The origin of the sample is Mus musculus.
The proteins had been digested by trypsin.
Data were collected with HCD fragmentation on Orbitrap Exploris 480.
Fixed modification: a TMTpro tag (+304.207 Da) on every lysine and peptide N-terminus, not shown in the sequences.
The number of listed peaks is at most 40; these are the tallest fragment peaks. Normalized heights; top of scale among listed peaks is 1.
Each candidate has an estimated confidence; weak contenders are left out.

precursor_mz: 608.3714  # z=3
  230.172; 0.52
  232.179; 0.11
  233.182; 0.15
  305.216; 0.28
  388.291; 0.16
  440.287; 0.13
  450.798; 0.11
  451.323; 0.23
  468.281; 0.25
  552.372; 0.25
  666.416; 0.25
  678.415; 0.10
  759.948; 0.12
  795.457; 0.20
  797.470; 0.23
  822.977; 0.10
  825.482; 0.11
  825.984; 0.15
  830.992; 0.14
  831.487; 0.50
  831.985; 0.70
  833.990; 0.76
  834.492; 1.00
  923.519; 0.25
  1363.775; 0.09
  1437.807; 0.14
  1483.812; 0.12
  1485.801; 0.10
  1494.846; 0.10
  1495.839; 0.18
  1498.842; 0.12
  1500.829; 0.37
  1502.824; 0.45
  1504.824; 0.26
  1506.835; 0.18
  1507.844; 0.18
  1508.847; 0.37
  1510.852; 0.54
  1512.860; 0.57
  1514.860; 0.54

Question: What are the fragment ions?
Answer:
451.323 → y1
552.372 → y2
666.416 → y3
795.457 → y4
923.519 → y5
678.415 → y6²⁺
468.281 → b1
450.798 → b2²⁺
440.287 → a1
305.216 → whole tag

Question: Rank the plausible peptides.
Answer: YKQENTK
Chance of being right: 99%

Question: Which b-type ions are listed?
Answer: b1 and b2.

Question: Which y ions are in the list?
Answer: y1, y2, y3, y4, y5 and y6.

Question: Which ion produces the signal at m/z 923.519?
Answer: The peak at m/z 923.519 comes from y5, that is, the last 5 residues (QENTK), charge 1+.

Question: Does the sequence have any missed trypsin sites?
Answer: 1 left uncut: after K2.